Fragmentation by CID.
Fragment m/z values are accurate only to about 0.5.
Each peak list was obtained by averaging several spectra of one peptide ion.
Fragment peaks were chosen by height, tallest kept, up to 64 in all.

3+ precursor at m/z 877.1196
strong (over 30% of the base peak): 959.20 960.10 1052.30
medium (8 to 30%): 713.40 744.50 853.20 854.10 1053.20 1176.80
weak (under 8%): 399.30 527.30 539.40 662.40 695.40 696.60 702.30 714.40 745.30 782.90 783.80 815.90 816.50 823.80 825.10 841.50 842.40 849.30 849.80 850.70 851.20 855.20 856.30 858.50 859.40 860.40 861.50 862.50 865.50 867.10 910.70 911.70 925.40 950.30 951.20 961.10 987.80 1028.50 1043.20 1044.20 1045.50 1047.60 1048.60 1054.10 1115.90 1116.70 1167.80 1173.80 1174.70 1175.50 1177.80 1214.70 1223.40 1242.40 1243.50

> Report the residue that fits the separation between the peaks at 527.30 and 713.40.
Difference 186.10, in line with tryptophan (W) (residue mass 186.08).

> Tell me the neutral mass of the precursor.
Applying (m/z − 1.00728) × 3 yields 2628.337 Da.

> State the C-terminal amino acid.
Lysine, K.

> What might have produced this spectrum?
ALVDKWPDFNTVVVRPQEQEMK
Certainty: high, 99%

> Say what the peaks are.
b4 399.30, b5 527.30, b6-H2O 695.40, b6-H2O M+1 696.60, b6 713.40, b6 M+1 714.40, y18+++ 744.50, y14++ 853.20, b8 925.40, y16++ 959.20, y8-NH3 1028.50, y8 1045.50, y17++ 1052.30, y19++ 1173.80, b20++ 1176.80, y10 1243.50

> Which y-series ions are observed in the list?
y8, y10, y14, y16, y17, y18 and y19.

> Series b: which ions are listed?
b4, b5, b6, b8 and b20.

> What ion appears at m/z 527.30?
At m/z 527.30 the ion is b5, which denotes the first 5 residues (ALVDK), charge 1+.

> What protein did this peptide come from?
Glycine N-acyltransferase (Glyat, Q5PQT3), residues 45 to 66.